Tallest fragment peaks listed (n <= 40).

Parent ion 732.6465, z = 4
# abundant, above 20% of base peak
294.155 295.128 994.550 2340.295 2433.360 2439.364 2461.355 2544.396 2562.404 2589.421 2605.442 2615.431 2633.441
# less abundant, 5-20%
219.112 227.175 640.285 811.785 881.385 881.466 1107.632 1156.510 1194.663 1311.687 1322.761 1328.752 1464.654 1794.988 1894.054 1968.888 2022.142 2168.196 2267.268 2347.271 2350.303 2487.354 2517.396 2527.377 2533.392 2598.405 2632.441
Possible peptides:
* GHVSC(+57.02)VKLLLSKGADKTVKGPDGLTAFE [good, 90%]
PTMs: carbamidomethylation on C5
Formula: C129H215N35O40S
Matched intensity: 69%
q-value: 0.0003
From protein: Myotrophin (MTPN, P58546)
Residues: 79-106
Measured neutral mass: 2926.557 Da
Order not shown by the fragments: G1-V3, S4-V6, K7-L8, G13-T17, G20-L24, F27-E28
Fragment ions: 295.128 y2, 294.155 b3, 640.285 b6, 881.466 b8, 994.550 b9, 1107.632 b10, 1194.663 b11, 1322.761 b12, 1794.988 b17, 1894.054 b18, 2022.142 b19, 2461.355 b24, 2562.404 b25, 2633.441 b26, 2544.396 b25-H2O, 2615.431 b26-H2O, 2433.360 a24, 2605.442 a26, 219.112 internal-AF, 227.175 internal-LL

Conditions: This sample is of Homo sapiens origin. Recorded for this sample: strain: HEK 293T cells (expression host); material: purified recombinant Sgk3 protein; extract: GluC digest. The proteins underwent Glu-C digestion. The instrument in this experiment was Q Exactive. Peaks come from MaxQuant's processed lists, in which most multiply charged fragments are given as 1+.